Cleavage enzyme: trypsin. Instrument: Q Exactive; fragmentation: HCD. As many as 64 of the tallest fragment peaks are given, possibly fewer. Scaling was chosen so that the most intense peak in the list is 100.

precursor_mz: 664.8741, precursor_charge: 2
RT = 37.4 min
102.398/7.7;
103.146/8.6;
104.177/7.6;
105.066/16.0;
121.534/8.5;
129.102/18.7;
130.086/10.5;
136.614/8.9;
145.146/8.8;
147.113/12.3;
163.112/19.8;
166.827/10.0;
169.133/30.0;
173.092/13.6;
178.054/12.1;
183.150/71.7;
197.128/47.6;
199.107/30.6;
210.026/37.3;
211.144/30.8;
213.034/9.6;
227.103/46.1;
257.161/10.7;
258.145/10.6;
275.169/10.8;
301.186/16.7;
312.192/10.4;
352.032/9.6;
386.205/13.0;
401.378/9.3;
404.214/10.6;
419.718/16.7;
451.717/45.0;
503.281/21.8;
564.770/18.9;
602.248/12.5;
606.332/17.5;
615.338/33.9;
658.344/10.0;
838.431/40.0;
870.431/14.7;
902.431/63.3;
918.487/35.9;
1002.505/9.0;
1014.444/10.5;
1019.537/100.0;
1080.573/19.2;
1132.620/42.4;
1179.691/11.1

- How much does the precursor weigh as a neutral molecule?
  Neutral mass: 1327.734 Da; formula: (m/z − 1.00728) × 2.

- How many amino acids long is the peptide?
  12 residues.

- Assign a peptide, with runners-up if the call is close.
  VPITSNTIVEQK (0.99)

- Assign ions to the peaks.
  1019.54: y9
197.13: b2
1132.62: y10
918.49: y8
615.34: y11 2+
169.13: a2
503.28: y4
129.10: y1-H2O
606.33: y11-H2O 2+
386.21: y3-H2O
147.11: y1
275.17: y2
257.16: y2-H2O
258.15: y2-NH3
404.21: y3
130.09: y1-NH3
312.19: internal PIT
1002.51: y9-NH3

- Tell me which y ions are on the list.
  y1, y2, y3, y4, y8, y9, y10 and y11.

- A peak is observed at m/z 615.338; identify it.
  Peak at m/z 615.338, assigned y11 2+: the last 11 residues (PITSNTIVEQK), charge 2+.

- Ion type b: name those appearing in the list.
  b2.